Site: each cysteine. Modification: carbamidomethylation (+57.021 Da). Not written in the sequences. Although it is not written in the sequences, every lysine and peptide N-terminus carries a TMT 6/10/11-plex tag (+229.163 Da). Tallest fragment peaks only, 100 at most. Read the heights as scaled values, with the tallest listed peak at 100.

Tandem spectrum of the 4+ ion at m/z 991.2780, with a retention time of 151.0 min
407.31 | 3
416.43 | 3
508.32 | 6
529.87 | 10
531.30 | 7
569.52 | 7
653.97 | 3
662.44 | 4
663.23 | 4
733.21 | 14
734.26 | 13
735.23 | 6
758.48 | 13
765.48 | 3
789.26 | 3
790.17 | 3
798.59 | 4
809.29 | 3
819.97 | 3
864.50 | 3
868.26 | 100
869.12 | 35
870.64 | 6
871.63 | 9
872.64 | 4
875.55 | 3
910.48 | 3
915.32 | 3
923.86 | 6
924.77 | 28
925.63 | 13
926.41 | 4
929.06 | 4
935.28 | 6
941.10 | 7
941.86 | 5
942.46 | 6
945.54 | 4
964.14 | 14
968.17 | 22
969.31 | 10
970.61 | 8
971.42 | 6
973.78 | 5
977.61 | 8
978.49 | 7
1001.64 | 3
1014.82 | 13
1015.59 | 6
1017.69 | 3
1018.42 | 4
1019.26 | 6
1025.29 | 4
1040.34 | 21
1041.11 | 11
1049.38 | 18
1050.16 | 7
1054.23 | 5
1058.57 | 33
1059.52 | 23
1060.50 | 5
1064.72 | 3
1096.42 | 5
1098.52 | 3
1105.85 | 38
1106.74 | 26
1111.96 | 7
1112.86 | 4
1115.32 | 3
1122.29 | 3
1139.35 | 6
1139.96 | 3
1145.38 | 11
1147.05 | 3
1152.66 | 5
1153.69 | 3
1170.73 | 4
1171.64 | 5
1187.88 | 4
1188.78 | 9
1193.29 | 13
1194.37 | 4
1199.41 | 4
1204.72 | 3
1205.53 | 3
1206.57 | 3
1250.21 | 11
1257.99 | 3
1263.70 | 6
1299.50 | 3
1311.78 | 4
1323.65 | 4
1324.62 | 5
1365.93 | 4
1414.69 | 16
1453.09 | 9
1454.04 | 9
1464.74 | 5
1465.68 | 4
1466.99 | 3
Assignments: [(531.30, "y4"), (758.48, "y6 +NI"), (871.63, "y7 +I"), (970.61, "y8 +V"), (1098.52, "y9 +Q"), (1323.65, "y11 +PQ"), (868.26, "y16++"), (924.77, "y17++ +L"), (968.17, "y18++ +S"), (1054.23, "y20++ +AT"), (1193.29, "y22++ +YD"), (1453.09, "y27++"), (508.32, "b2 +FM"), (945.54, "b6"), (1058.57, "b7 +L"), (529.87, "b7++"), (1464.74, "b11"), (733.21, "b11++"), (964.14, "b15++"), (1014.82, "b16++ +T"), (1049.38, "b17-H2O++"), (1105.85, "b18-H2O++"), (872.64, "y7 M+1"), (971.42, "y8 M+1"), (1059.52, "b7 M+1"), (1465.68, "b11 M+1")]
Assignment: FMPEPNLPPLVLYDATSLPAGADPQQVINIDQIR
Confidence in the match: secure, 99%
Monoisotopic mass: 3961.0862 Da | Bonds covered: 16 of 33 | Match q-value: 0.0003 | Protein match: Glutamyl-tRNA(Gln) amidotransferase subunit B, mitochondrial (GATB, O75879) | Residues: 337-370 | Organism: Homo sapiens | Precursor neutral mass: 3961.083 Da

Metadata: The material is from Homo sapiens. Digestion of the proteins employed trypsin. The measurements used Orbitrap Fusion Lumos as the mass spectrometer and CID for fragmentation. Low-resolution MS/MS; allow 0.5 m/z on fragment masses.